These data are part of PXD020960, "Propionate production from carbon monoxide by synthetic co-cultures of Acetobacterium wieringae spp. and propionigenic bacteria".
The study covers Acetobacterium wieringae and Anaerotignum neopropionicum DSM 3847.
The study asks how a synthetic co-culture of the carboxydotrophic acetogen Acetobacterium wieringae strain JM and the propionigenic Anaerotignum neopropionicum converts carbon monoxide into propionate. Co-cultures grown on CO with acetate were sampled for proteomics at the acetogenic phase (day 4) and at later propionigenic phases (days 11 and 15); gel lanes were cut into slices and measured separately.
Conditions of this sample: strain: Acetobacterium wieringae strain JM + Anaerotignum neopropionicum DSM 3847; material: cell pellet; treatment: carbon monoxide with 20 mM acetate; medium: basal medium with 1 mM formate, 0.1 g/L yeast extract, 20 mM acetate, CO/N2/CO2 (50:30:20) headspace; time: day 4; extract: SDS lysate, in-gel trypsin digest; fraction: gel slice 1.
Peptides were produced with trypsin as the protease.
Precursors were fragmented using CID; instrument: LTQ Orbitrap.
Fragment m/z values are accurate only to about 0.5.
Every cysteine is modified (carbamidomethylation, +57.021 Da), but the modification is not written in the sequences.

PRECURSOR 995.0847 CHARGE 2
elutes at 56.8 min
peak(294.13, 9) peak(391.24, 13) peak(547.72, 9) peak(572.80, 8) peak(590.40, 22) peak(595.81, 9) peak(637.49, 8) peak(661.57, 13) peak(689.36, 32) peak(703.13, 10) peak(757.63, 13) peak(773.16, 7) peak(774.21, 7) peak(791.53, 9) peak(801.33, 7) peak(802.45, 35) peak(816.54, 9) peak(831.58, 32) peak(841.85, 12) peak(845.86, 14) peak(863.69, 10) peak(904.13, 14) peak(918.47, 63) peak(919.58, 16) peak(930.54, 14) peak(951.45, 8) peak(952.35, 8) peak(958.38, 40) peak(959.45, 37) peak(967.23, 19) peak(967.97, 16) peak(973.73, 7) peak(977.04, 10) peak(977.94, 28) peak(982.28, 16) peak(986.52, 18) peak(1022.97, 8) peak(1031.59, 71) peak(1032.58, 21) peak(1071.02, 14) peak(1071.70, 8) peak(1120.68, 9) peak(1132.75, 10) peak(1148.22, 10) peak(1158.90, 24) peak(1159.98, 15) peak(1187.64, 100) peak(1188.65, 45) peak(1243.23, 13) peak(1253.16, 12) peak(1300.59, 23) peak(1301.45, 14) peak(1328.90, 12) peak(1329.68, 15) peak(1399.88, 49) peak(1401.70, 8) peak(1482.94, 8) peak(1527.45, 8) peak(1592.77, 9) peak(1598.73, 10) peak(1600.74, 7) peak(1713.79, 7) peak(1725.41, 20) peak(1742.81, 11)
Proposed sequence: KFDAQVLGVLSGIAQTLTK (probable)
Modifications: none
Calculated mass: 1988.1306 Da
Share of listed intensity explained: 57%
Protein match: Adenylosuccinate lyase (purB, A0A1F2PH19)
Organism: Acetobacterium wieringae
Peak assignments:
| m/z | ion |
|---|---|
| 391.24 | b3 |
| 590.40 | y5 or b5 |
| 661.57 | y6 or a6 |
| 689.36 | b6 |
| 802.45 | b7 |
| 831.58 | y8 |
| 918.47 | y9 |
| 919.58 | y9 iso1 |
| 958.38 | b9 |
| 1031.59 | y10 |
| 1032.58 | y10 iso1 |
| 1071.70 | b10 |
| 1158.90 | b11 |
| 1159.98 | b11 iso1 |
| 1187.64 | y12 |
| 1188.65 | y12 iso1 |
| 1300.59 | y13 |
| 1301.45 | y13 iso1 |
| 1328.90 | b13 |
| 1399.88 | y14 |
| 1598.73 | y16 |
| 1600.74 | a16 |